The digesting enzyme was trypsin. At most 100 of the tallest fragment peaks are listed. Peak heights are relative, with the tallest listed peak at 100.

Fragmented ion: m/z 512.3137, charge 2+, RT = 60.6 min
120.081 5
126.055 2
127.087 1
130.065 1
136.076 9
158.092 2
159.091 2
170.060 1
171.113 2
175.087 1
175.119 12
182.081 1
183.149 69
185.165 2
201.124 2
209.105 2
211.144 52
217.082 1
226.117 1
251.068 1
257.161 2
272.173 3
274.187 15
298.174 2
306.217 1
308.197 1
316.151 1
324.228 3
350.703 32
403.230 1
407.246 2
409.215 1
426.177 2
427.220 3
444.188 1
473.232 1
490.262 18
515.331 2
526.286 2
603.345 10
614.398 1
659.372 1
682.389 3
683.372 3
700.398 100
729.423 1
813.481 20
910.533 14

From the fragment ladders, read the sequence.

Precursor m/z 512.3137 at 2+ works out to 1022.613 Da neutral mass.

With water plus a proton (19.018) as the starting point, the y ladder from the C-terminus reads:
y1 175.119: +156.101 = R
y2 274.187: +99.068 = V
y3 403.230: +129.043 = E
y4 490.262: +87.032 = S
y5 603.345: +113.083 = L/I
y6 700.398: +97.053 = P
y7 813.481: +113.083 = L/I
y8 910.533: +97.052 = P
From the last y ion up to MH+: 113.09 = L/I

Reading the b ions from the N-terminus, with a proton (1.007) as the start:
b2 211.144: +210.137 = perhaps L/I + P (order unknown)
b3 324.228: +113.084 = L/I

The assignment is IPLPISEVR, and calculation gives its mass as 1022.612 Da. The steps do not tell L from I, so the letters chosen there are not shown by the ladders.

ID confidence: high
Assigned peaks: y1-NH3 158.09, y1 175.12, a2 183.15, internal IS 201.12, b2 211.14, internal SE 217.08, y2-NH3 257.16, y2 274.19, internal PIS 298.17, b3-H2O 306.22, internal PLP 308.20, internal SEV 316.15, b3 324.23, y6++ 350.70, y3 403.23, y7++ 407.25, internal PISE 427.22, y4-NH3 473.23, y4 490.26, internal PISEV 526.29, y5 603.35, y6-H2O 682.39, y6-NH3 683.37, y6 700.40, y7 813.48, y8 910.53